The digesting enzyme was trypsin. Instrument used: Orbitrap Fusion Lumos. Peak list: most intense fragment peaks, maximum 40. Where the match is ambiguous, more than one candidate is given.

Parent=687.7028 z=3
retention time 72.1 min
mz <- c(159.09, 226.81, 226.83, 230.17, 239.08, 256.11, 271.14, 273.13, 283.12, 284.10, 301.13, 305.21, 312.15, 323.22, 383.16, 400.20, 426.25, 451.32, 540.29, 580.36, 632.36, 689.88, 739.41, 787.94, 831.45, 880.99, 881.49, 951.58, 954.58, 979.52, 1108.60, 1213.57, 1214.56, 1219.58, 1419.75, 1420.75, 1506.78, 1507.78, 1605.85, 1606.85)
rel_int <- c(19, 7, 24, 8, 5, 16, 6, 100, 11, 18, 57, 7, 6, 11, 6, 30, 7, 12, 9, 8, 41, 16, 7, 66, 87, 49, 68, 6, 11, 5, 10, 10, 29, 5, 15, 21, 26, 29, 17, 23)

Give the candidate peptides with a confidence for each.
NWVSPVDAIVERDEK(+304.21)
Confidence: high, 99%

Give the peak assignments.
a2: 273.13
y12++: 831.45
y13++ isotope: 881.49
y11++: 787.94
b2: 301.13
y13++: 880.99
y8++: 632.36
b3: 400.20
imm. W: 159.09
b2-NH3: 284.10
y9++: 689.88
y1: 451.32
b2-H2O: 283.12
y2: 580.36
y10++: 739.41
y4++: 426.25
tag ion: 305.21
PVD internal: 312.15